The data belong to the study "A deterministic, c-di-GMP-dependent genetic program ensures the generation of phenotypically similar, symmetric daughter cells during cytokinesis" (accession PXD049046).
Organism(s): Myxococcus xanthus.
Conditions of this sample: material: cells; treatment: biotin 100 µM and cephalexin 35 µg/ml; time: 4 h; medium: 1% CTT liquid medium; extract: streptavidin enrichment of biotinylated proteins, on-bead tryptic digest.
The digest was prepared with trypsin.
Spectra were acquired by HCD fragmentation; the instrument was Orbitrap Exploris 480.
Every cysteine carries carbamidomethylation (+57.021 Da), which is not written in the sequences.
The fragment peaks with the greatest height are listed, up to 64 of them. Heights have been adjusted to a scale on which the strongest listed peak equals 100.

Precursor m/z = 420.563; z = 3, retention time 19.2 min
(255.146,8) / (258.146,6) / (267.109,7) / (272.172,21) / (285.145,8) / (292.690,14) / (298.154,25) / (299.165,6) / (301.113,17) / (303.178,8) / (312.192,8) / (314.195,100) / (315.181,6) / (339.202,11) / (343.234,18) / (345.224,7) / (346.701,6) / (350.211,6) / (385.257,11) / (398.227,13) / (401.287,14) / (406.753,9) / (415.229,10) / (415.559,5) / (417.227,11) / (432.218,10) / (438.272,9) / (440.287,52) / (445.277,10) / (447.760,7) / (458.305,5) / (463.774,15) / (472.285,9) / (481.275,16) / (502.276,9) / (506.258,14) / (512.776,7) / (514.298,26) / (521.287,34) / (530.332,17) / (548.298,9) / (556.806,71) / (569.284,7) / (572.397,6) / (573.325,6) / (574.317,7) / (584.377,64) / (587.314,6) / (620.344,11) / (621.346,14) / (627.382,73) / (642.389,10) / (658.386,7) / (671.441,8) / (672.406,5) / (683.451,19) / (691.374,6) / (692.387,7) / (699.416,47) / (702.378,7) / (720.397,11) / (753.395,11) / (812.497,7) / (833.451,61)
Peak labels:
| m/z | ion |
|---|---|
| 272.172 | y2 +PR |
| 385.257 | y3 +L |
| 514.298 | y4 +E |
| 642.389 | y5 +K |
| 699.416 | y6 +G |
| 350.211 | y6^2+ |
| 812.497 | y7 +L |
| 406.753 | y7^2+ |
| 463.774 | y8^2+ +N |
| 521.287 | y9^2+ +D |
| 556.806 | y10^2+ +A |
| 255.146 | y2-17 |
| 512.776 | y9-17^2+ |
| 548.298 | y10-17^2+ |
| 301.113 | int. ADN |
Suggested sequence: FADNLGKELPR
Conf.: near certain
Next best: -
Modifications: none | Chemical formula: C56H90N16O17 | Theoretical neutral mass: 1258.6670 Da | Explained intensity: 28% | Bond coverage: 9 of 10 | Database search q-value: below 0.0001 | Protein match: Restriction/modification enzyme (MXAN_1808, Q1DBB9) | Order taken from the database: P10-R11
Likely co-fragmented peptide: TIKETFVPPVK [z=3] - b3 343.234, y4 440.287, b5 573.325, b6 720.397